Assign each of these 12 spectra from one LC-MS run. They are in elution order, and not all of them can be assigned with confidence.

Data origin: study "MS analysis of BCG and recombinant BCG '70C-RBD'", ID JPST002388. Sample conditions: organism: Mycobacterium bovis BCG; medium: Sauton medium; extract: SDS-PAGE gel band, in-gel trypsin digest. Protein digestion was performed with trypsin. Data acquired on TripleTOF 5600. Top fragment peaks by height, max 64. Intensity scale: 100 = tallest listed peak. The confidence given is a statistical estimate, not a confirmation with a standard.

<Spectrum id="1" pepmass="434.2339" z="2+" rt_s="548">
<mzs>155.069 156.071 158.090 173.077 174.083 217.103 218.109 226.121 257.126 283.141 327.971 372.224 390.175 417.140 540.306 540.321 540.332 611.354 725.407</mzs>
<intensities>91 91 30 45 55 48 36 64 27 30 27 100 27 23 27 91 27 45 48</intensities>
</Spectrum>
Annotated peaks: {"y4": 372.224, "y6 +PA": 540.321, "y7 +A": 611.354, "y8 +N": 725.407, "b3 +AAN": 257.126, "internal-APG": 226.121, "internal-NAP": 283.141}
ID: AANAPAPGAK
Est. probability: 0.80
Other candidates: -

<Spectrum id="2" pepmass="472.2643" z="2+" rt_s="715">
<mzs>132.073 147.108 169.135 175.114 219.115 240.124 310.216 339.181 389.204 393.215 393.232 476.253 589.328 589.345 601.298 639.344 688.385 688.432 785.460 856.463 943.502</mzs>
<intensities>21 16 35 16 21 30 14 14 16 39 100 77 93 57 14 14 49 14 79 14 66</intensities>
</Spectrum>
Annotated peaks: {"y5": 476.253, "y6 +L": 589.328, "y7 +V": 688.385, "y8 +P": 785.460, "y8^2": 393.232, "internal-PVL": 310.216}
ID: ASPVLSGGQK
Est. probability: 0.85
Other candidates: -
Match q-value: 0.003; Cleavage: one end was not made by the enzyme; Order taken from the database: A1-S2, S6-K10

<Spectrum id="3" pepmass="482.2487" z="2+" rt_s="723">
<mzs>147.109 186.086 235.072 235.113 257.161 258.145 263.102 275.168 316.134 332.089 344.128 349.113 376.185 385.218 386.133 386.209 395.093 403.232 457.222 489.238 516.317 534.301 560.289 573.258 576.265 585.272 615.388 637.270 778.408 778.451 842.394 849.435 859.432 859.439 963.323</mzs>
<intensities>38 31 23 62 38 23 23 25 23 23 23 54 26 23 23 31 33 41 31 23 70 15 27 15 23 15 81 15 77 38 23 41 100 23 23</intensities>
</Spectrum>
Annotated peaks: {"y2 +QK": 275.168, "y3 +Q": 403.232, "y4 +L": 516.317, "y5 +V": 615.388, "y6 +M[Dioxidation]": 778.408, "y7 +A": 849.435, "b2 +NA": 186.086, "b3 +M[Dioxidation]": 349.113, "y2-18": 257.161, "y2-17": 258.145, "y3-18": 385.218, "y3-17": 386.209, "b3-17": 332.089, "internal-AM[Dioxidation]": 235.072, "internal-M[Dioxidation]V": 263.102, "internal-M[Dioxidation]VL": 376.185}
ID: NAM[Dioxidation]VLQQK
Est. probability: 0.90
Other candidates: -
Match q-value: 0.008; Order taken from the database: Q7-K8

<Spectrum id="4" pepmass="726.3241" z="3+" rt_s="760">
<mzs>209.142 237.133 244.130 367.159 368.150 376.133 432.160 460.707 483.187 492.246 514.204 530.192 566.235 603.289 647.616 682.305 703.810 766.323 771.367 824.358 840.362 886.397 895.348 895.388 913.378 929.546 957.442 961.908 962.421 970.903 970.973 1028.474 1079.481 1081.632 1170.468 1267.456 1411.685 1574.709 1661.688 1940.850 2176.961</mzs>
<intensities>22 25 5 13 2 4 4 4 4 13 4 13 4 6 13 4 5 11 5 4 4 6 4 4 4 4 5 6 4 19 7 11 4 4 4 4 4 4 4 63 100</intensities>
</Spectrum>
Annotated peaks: {"y7": 771.367, "y8 +D": 886.397, "y9 +A": 957.442, "y10 +A": 1028.474, "y16": 1574.709, "y20": 1940.850, "y20^3": 647.616, "b2 +HV": 237.133, "b6": 603.289, "b7 +M[Dioxidation]": 766.323, "b9^2 +PG": 460.707, "b15^2": 703.810, "y2-18": 244.130, "y19-18^2": 913.378, "y20-18^2": 961.908, "y20-17^2": 962.421, "a2": 209.142, "precursor": 2176.961, "internal-HTED": 483.187, "internal-PPGDM[Dioxidation]": 530.192}
ID: HVPPGDM[Dioxidation]PGGTAAADAAHTEDK
Est. probability: 0.40
Other candidates: -

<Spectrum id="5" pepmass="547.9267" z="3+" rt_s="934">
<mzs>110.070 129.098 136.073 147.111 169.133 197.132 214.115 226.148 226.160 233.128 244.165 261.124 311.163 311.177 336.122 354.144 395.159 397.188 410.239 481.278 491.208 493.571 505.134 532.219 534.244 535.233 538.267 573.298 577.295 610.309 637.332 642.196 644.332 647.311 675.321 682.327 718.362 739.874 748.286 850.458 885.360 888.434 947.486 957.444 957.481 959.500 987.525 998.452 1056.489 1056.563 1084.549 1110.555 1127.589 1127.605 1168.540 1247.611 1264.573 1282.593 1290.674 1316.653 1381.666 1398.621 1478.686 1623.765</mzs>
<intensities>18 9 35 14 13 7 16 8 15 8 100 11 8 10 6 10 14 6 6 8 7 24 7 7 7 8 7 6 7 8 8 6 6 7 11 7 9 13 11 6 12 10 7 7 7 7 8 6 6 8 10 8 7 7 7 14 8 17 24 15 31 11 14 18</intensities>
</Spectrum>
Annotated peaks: {"y1 +K": 147.111, "y2 +P": 244.165, "y3 +C[Trioxidation]": 395.159, "y4 +H": 532.219, "y6 +TD": 748.286, "y7 +H": 885.360, "y8 +L": 998.452, "y9^2 +A": 535.233, "y10 +V": 1168.540, "y11 +N": 1282.593, "y12 +V": 1381.666, "y13 +P": 1478.686, "y13^3": 493.571, "b2 +YP": 261.124, "b5 +VNV": 573.298, "b6 +A": 644.332, "b10": 1110.555, "b11 +H": 1247.611, "b12 +C[Trioxidation]": 1398.621, "y8-17^2": 491.208, "y11-18": 1264.573, "y12-18^2": 682.327, "a2": 233.128, "internal-PVNV": 410.239, "internal-PVNVA": 481.278, "internal-TDHC[Trioxidation]": 505.134, "H immonium": 110.070}
ID: YPVNVALHTDHC[Trioxidation]PK
Est. probability: 0.90
Other candidates: -
Order taken from the database: T9-D10

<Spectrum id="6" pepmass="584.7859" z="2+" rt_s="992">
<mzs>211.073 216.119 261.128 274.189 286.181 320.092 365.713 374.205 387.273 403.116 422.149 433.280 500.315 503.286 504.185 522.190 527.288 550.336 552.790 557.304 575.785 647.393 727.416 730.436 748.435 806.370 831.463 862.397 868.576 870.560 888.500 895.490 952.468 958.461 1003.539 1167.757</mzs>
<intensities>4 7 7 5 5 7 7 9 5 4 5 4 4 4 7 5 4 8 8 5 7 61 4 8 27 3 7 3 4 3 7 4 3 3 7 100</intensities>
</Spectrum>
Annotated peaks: {"y2 +VR": 274.189, "y3 +L": 387.273, "y4 +Y": 550.336, "y5 +P": 647.393, "b5": 522.190, "b5-18": 504.185, "precursor-18^2": 575.785}
ID: FDSGDPYLVR
Est. probability: 0.75
Other candidates: -

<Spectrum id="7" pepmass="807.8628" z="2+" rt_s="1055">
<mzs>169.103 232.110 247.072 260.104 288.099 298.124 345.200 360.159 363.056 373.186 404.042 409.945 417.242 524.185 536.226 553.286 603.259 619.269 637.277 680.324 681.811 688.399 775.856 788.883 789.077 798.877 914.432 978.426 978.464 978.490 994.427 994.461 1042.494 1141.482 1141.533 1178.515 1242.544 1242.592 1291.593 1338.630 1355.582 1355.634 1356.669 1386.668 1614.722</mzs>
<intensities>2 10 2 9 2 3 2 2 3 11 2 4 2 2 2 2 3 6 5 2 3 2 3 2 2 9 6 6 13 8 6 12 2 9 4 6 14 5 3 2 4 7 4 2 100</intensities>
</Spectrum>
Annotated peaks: {"y3 +LER": 417.242, "y8": 978.464, "y9 +M[Dioxidation]": 1141.482, "y10 +T": 1242.544, "y11 +L": 1355.634, "b2 +C[Carbamidomethyl]V": 260.104, "b3 +L": 373.186, "b5 +TM[Dioxidation]": 637.277, "b5-18": 619.269, "a2": 232.110, "a3": 345.200, "precursor": 1614.722}
ID: C[Carbamidomethyl]VLTM[Dioxidation]PETM[Oxidation]SLER
Est. probability: 0.40
Other candidates: -

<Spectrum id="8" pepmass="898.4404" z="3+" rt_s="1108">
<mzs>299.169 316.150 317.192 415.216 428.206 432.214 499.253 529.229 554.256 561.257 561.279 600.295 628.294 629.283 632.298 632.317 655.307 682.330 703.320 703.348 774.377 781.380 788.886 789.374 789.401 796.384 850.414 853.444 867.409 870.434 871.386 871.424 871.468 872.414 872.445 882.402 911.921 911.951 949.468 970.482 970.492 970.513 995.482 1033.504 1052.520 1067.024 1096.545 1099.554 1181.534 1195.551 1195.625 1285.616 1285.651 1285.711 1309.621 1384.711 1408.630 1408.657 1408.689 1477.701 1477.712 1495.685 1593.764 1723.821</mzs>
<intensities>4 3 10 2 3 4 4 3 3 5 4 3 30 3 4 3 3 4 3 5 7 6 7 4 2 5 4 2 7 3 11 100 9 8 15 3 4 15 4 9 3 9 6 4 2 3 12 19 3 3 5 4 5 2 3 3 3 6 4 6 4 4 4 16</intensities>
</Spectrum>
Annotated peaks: {"y3 +AAR": 317.192, "y4 +N[Deamidated]": 432.214, "y5 +E": 561.257, "y6 +A": 632.298, "y7 +A": 703.348, "y8 +A": 774.377, "y9 +P": 871.424, "y10 +V": 970.492, "y11 +E": 1099.554, "y13 +SV": 1285.651, "y14 +V": 1384.711, "y20^2": 949.468, "y22^2 +PA": 1033.504, "b4": 299.169, "b5 +E": 428.206, "b6 +A": 499.253, "b7 +E": 628.294, "b9 +PA": 796.384, "b10 +A": 867.409, "b12 +GA": 995.482, "b13 +G": 1052.520, "b14 +E": 1181.534, "b15 +Q": 1309.621, "b16 +V": 1408.657, "b17 +S": 1495.685, "b19 +VE": 1723.821, "b17-18": 1477.701, "a7": 600.295, "internal-SVE": 316.150, "internal-VSVE": 415.216}
ID: AGAVEAEPAAGAGEQVSVEVPAAAEN[Deamidated]AAR
Est. probability: 0.98
Other candidates: -
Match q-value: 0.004; Order taken from the database: A1-V4, P8-A9, G11-A12, A27-R29

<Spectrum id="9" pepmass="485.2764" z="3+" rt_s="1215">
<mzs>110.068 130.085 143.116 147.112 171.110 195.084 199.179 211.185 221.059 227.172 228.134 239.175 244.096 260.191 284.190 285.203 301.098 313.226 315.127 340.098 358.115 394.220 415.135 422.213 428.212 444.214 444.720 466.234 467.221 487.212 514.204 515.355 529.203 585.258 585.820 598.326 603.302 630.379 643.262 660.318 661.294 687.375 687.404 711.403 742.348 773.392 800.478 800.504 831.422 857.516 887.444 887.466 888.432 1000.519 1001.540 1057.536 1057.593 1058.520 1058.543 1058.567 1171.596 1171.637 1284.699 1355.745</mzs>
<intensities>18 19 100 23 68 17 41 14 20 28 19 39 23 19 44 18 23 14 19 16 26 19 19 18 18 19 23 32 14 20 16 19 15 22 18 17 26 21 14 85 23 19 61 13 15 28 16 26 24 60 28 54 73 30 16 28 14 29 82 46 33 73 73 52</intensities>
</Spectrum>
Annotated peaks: {"y1 +K": 147.112, "y4 +M[Dioxidation]GV": 466.234, "y5 +H": 603.302, "y6 +G": 660.318, "y7 +L": 773.392, "y9 +GG": 887.444, "y10 +L": 1000.519, "y11 +G": 1057.536, "y12^2 +I": 585.820, "b2 +VA": 171.110, "y1-17": 130.085, "a2": 143.116, "internal-GLG": 228.134, "internal-GHM[Dioxidation]": 358.115, "H immonium": 110.068}
ID: VAIIGLGGLGHM[Dioxidation]GVK
Est. probability: 0.85
Other candidates: -
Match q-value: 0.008; Order taken from the database: V1-A2, M12-V14

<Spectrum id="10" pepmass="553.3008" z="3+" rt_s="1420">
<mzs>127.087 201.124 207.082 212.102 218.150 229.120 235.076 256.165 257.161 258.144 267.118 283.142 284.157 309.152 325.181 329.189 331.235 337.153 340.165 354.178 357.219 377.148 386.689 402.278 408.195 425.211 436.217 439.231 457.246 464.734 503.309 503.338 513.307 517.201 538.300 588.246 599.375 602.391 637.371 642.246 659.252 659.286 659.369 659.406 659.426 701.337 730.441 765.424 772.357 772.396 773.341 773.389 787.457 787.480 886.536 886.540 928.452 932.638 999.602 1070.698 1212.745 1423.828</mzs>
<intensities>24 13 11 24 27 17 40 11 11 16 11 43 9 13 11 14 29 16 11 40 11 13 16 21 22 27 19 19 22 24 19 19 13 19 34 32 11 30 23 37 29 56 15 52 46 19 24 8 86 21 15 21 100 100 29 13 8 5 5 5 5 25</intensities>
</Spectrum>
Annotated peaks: {"y2 +AK": 218.150, "y3 +L": 331.235, "y4 +A": 402.278, "y5 +T": 503.309, "y6 +V": 602.391, "y7 +G": 659.406, "y8 +A": 730.441, "y9 +G": 787.457, "y10 +V": 886.536, "y11 +L": 999.602, "y14 +AAA": 1212.745, "y16 +PN": 1423.828, "b2 +AM[Dioxidation]": 235.076, "b5 +PNA": 517.201, "b6 +A": 588.246, "b7 +A": 659.286, "b8 +L": 772.357, "b10 +VG": 928.452, "y2-17": 201.124, "y8-17^2": 357.219, "b7-17": 642.246, "a2": 207.082, "internal-PN": 212.102, "internal-AAL": 256.165, "internal-GVT": 258.144, "internal-PNA": 283.142, "internal-PNAA": 354.178, "internal-PNAAA": 425.211, "internal-PNAAAL": 538.300}
ID: AM[Dioxidation]PNAAALVGAGVTALAK
Est. probability: 0.90
Other candidates: -
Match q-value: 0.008; Order taken from the database: A1-M2, P3-N4, A17-K18

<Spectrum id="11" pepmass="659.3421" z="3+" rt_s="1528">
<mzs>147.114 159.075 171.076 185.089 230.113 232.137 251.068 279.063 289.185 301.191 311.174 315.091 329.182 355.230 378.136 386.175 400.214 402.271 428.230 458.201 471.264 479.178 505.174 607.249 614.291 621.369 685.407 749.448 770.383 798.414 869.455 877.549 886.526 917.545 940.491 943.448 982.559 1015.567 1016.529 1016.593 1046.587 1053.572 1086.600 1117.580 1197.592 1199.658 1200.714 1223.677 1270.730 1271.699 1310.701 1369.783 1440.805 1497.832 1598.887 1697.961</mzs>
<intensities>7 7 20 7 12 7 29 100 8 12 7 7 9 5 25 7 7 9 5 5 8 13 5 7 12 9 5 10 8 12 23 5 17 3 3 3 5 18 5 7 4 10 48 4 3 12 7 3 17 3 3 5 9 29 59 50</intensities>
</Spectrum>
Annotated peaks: {"y1 +K": 147.114, "y3 +AA": 289.185, "y4 +I": 402.271, "y8": 886.526, "y9 +E": 1015.567, "y10 +A": 1086.600, "y11 +L": 1199.658, "y12 +A": 1270.730, "y13 +V": 1369.783, "y13^2": 685.407, "y14 +A": 1440.805, "y15 +G": 1497.832, "y16 +T": 1598.887, "y17 +V": 1697.961, "b2 +DM[Dioxidation]": 279.063, "b3 +V": 378.136, "b4 +T": 479.178, "b6 +GA": 607.249, "y6-17": 621.369, "b10-18": 943.448, "a2": 251.068, "internal-TG": 159.075, "internal-TGA": 230.113, "internal-VTGA": 329.182}
ID: DM[Dioxidation]VTGAVALAEFTHVIAAK
Est. probability: 0.90
Other candidates: -
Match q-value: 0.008; Order taken from the database: D1-M2, F12-V15

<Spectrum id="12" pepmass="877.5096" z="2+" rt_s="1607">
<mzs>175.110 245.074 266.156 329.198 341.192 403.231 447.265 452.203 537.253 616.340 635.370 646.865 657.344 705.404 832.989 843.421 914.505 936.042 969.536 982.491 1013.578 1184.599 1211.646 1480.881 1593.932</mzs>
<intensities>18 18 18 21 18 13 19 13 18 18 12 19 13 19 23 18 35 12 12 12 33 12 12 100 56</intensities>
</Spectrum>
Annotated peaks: {"b6": 616.340, "b9 +VQA": 914.505, "b10 +V": 1013.578, "b16": 1593.932}
ID: VAQIFGVQAVPTVVALAA
Est. probability: 0.80
Other candidates: -